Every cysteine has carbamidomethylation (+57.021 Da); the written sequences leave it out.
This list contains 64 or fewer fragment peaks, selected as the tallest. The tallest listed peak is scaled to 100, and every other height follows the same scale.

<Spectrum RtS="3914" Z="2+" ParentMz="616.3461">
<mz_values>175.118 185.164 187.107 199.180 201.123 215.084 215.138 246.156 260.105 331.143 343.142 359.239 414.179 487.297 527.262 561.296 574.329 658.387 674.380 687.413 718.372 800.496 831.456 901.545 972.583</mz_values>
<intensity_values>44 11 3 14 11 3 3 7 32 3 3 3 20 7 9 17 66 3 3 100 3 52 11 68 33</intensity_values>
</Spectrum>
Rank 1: AGMATILSQLAR (99%)
Precursor mass error: +1.8 ppm | Intensity explained: 87% | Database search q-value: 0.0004 | Residues the ladder does not order: A1-M3
Labelled peaks: 175.118: y1+, 246.156: y2+, 359.239: y3+, 487.297: y4+, 574.329: y5+, 687.413: y6+, 800.496: y7+, 901.545: y8+, 972.583: y9+, 260.105: b3+, 331.143: b4+, 414.179: b5-H2O+, 527.262: b6-H2O+, 201.123: LS internal, 215.138: TI internal

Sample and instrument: Experimental condition: organism: Homo sapiens; material: dental calculus (ancient). The protease used was trypsin. Spectra from Q Exactive HF.